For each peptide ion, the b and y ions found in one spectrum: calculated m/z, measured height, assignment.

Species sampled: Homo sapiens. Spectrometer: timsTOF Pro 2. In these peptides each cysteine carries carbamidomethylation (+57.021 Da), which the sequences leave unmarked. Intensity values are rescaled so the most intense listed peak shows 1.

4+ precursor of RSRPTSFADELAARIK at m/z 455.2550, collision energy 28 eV
1. 260.197/0.167 <y2>
2. 299.675/0.226 <b5^2>
3. 336.232/0.213 <y6^2>
4. 343.191/0.249 <b6^2>
5. 400.242/0.213 <b3>
6. 416.298/0.230 <y3>
7. 416.725/0.481 <b7^2>
8. 452.243/0.257 <b8^2>
9. 487.335/0.429 <y4>
10. 509.757/0.808 <b9^2>
11. 558.372/0.927 <y5>
12. 567.319/0.368 <y10^2>
13. 574.278/1.000 <b10^2>
14. 630.820/0.059 <b11^2>
15. 671.456/0.305 <y6>
16. 685.374/0.107 <b6>
17. 701.857/0.163 <b13^2>
18. 800.499/0.188 <y7>
19. 915.526/0.197 <y8>
20. 1018.506/0.098 <b9>

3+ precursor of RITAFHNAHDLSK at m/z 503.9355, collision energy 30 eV
1. 234.145/0.215 <y2>
2. 300.161/0.260 <y5^2>
3. 347.229/0.217 <y3>
4. 363.706/0.084 <b6^2>
5. 371.240/0.217 <b3>
6. 420.727/0.160 <b7^2>
7. 442.277/0.162 <b4>
8. 456.246/0.219 <b8^2>
9. 462.256/0.390 <y4>
10. 582.289/0.260 <b10^2>
11. 589.346/1.000 <b5>
12. 599.315/0.176 <y5>
13. 638.831/0.233 <b11^2>
14. 670.352/0.082 <y6>
15. 682.347/0.333 <b12^2>
16. 726.405/0.370 <b6>
17. 784.395/0.375 <y7>
18. 911.485/0.187 <b8>
19. 921.454/0.205 <y8>
20. 1240.607/0.057 <y11>

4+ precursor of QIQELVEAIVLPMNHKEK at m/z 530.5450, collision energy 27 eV
1. 370.208/0.313 <b3>
2. 404.250/0.232 <y3>
3. 442.226/0.552 <y7^2>
4. 498.768/0.500 <y8^2>
5. 499.251/0.239 <b4>
6. 548.303/0.512 <y9^2>
7. 604.845/0.284 <y10^2>
8. 612.335/0.434 <b5>
9. 640.363/0.261 <y11^2>
10. 655.352/0.158 <y5>
11. 704.884/0.156 <y12^2>
12. 711.404/0.208 <b6>
13. 754.419/0.216 <y13^2>
14. 786.393/0.191 <y6>
15. 810.961/0.050 <y14^2>
16. 840.446/0.021 <b7>
17. 875.482/0.172 <y15^2>
18. 883.445/1.000 <y7>
19. 911.483/0.280 <b8>
20. 996.530/0.216 <y8>
21. 1024.567/0.091 <b9>
22. 1095.598/0.110 <y9>
23. 1208.682/0.116 <y10>

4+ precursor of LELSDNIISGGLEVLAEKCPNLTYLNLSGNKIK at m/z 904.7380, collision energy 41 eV
1. 243.134/1.000 <b2>
2. 356.218/0.311 <b3>
3. 388.292/0.182 <y3>
4. 437.261/0.322 <y8^2>
5. 443.250/0.135 <b4>
6. 558.277/0.275 <b5>
7. 646.388/0.235 <y6>
8. 672.320/0.102 <b6>
9. 785.404/0.249 <b7>
10. 787.949/0.190 <y14^2>
11. 867.964/0.405 <y15^2>
12. 873.515/0.332 <y8>
13. 898.488/0.159 <b8>
14. 985.520/0.133 <b9>
15. 986.599/0.213 <y9>
16. 996.533/0.147 <y17^2>
17. 1032.051/0.225 <y18^2>
18. 1042.542/0.114 <b10>
19. 1088.593/0.787 <y19^2>
20. 1099.563/0.090 <b11>
21. 1127.075/0.235 <b21^2>
22. 1138.128/0.282 <y20^2>
23. 1149.663/0.133 <y10>
24. 1202.649/0.152 <y21^2>
25. 1234.141/0.166 <b23^2>
26. 1250.710/0.197 <y11>
27. 1259.191/0.194 <y22^2>
28. 1287.702/0.187 <y23^2>
29. 1316.212/0.375 <y24^2>
30. 1341.690/0.104 <b13>
31. 1359.728/0.251 <y25^2>
32. 1416.270/0.223 <y26^2>
33. 1440.758/0.064 <b14>

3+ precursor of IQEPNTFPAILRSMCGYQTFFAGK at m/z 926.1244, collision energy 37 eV
1. 242.150/0.871 <b2>
2. 371.193/0.716 <b3>
3. 422.240/0.438 <y4>
4. 569.308/0.463 <y5>
5. 655.289/0.654 <y11^2>
6. 683.336/0.494 <b6>
7. 830.404/0.340 <b7>
8. 833.397/0.661 <y14^2>
9. 925.458/0.741 <y16^2>
10. 927.457/0.704 <b8>
11. 961.478/0.302 <y8>
12. 973.984/1.000 <y17^2>
13. 989.979/0.432 <b17^2>
14. 1047.519/0.568 <y18^2>
15. 1098.042/0.457 <y19^2>
16. 1111.578/0.352 <b10>
17. 1155.064/0.734 <y20^2>
18. 1203.590/0.864 <y21^2>
19. 1268.112/0.963 <y22^2>

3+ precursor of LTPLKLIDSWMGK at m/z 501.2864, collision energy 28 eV
1. 539.292/0.779 <y9^2>
2. 553.371/0.448 <b5>
3. 595.834/1.000 <y10^2>
4. 608.286/0.846 <y5>
5. 644.360/0.566 <y11^2>
6. 723.313/0.581 <y6>
7. 836.397/0.147 <y7>
8. 949.481/0.412 <y8>
9. 1077.576/0.441 <y9>

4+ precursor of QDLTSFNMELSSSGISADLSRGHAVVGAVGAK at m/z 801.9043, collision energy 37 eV
1. 244.093/0.669 <b2>
2. 545.257/0.823 <b5>
3. 601.367/0.539 <y7>
4. 692.325/0.608 <b6>
5. 754.421/0.838 <y16^2>
6. 771.472/0.900 <y9>
7. 797.937/0.984 <y17^2>
8. 806.368/0.977 <b7>
9. 854.479/1.000 <y18^2>
10. 882.989/0.608 <y19^2>
11. 926.505/0.892 <y20^2>
12. 937.408/0.562 <b8>
13. 970.021/0.916 <y21^2>
14. 1013.537/0.869 <y22^2>
15. 1066.451/0.500 <b9>
16. 1070.079/0.738 <y23^2>
17. 1134.601/0.769 <y24^2>
18. 1200.121/0.523 <y25^2>
19. 1497.653/0.569 <b14>

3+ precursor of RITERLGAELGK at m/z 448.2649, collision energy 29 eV
1. 270.192/0.226 <b2>
2. 317.218/0.124 <y3>
3. 328.696/0.157 <b5^2>
4. 371.240/0.133 <b3>
5. 413.748/0.176 <b7^2>
6. 422.256/0.090 <y8^2>
7. 449.267/0.241 <b8^2>
8. 500.283/0.110 <b4>
9. 513.788/1.000 <b9^2>
10. 517.298/0.105 <y5>
11. 570.330/0.298 <b10^2>
12. 574.320/0.124 <y6>
13. 593.843/0.012 <y11^2>
14. 598.841/0.273 <b11^2>
15. 656.384/0.048 <b5>
16. 687.404/0.116 <y7>
17. 897.526/0.104 <b8>
18. 972.547/0.109 <y9>
19. 1026.569/0.153 <b9>

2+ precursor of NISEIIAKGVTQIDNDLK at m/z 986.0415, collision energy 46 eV
1. 260.197/0.905 <y2>
2. 444.209/0.943 <b4>
3. 489.267/0.667 <y4>
4. 557.293/0.705 <b5>
5. 670.377/0.933 <b6>
6. 717.378/0.829 <y6>
7. 741.414/0.762 <b7>
8. 845.436/0.705 <y7>
9. 869.509/0.238 <b8>
10. 926.531/0.581 <b9>
11. 946.484/0.619 <y8>
12. 1025.599/0.800 <b10>
13. 1102.574/0.667 <y10>
14. 1126.647/0.514 <b11>
15. 1230.669/1.000 <y11>
16. 1301.706/0.638 <y12>
17. 1482.816/0.238 <b14>